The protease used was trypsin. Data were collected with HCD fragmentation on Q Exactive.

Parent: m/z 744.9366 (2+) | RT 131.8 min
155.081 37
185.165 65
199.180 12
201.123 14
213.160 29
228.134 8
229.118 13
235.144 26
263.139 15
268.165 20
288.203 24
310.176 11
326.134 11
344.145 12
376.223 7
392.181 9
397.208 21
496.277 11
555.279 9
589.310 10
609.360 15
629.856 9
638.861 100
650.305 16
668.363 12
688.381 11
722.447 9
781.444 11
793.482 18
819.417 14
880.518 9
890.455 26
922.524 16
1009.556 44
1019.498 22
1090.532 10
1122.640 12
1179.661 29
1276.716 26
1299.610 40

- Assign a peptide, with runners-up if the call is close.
  LVPGLSEAILVSYK
Match probability: 0.99

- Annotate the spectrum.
  y2+ (310.176) | y3+ (397.208) | y4+ (496.277) | y5+ (609.360) | y6+ (722.447) | y7+ (793.482) | y8+ (922.524) | y9+ (1009.556) | y10+ (1122.640) | y11+ (1179.661) | y12+ (1276.716) | y12++ (638.861) | b2+ (213.160) | b9+ (880.518) | y12-H2O++ (629.856) | a2+ (185.165) | int PG (155.081) | int LS (201.123) | int PGL (268.165) | int PGLSEA (555.279)

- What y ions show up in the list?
  y2, y3, y4, y5, y6, y7, y8, y9, y10, y11 and y12.